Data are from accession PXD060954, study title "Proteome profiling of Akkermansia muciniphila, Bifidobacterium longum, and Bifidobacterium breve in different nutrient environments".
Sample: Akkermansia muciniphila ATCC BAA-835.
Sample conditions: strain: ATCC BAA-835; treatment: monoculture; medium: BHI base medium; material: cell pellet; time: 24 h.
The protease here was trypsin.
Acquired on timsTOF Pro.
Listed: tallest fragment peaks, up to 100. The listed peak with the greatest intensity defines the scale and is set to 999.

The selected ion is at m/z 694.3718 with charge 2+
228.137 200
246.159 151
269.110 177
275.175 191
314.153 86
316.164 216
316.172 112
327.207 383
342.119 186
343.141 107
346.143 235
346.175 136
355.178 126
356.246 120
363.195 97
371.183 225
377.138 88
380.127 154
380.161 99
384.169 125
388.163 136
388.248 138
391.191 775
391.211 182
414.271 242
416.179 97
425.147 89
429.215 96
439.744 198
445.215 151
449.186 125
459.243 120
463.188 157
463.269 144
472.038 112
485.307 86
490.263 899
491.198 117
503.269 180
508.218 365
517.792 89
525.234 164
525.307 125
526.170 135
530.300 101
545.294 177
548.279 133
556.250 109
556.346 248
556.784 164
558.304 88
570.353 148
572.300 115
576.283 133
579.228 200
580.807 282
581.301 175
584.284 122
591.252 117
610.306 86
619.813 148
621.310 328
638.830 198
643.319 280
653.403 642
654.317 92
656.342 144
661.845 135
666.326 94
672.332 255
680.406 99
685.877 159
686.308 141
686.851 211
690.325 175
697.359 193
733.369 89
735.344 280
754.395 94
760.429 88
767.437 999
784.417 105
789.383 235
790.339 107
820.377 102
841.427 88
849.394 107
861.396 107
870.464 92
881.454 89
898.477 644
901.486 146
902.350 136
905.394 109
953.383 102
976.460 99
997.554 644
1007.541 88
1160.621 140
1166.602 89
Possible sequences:
1. LNYVMNPAAVAPK [high, 99%]
PTMs: none; Mass error: -2.8 ppm; Source protein: Uncharacterized protein (Amuc_2123, B2UPQ4); Neutral mass: 1386.729 Da
Fragment matches: b2 228.137, y7(2+) 327.207, internal MNP 343.141, b3 391.191, y4 414.271, y5 485.307, b4 490.263, internal NYVM 508.218, y6 556.346, y11-NH3(2+) 572.300, y11(2+) 580.807, b5 621.310, y7 653.403, b6 735.344, y8 767.437, y9-NH3 881.454, y9 898.477, y10 997.554, y11 1160.621